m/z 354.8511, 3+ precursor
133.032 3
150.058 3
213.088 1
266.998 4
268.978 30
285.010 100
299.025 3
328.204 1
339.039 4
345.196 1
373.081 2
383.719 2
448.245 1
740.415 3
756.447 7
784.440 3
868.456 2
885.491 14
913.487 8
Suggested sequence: RPRVSSTEM
Confidence: leaning
Neutral mass: 1061.531 Da
Peak identities: y1 (150.058), b7-18^2 (383.719), b8-18^2 (448.245), a7 (756.447), b7 (784.440), a8 (885.491), b8 (913.487)

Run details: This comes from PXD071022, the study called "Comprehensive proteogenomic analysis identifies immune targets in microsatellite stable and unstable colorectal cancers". Sample: Homo sapiens. Sample conditions: material: primary tumor tissue (colon); clinical group: colorectal adenocarcinoma; extract: HLA class I peptides (W6/32 immunoprecipitation). Enzyme: none (no digestion step). The measurements were made on Orbitrap Ascend.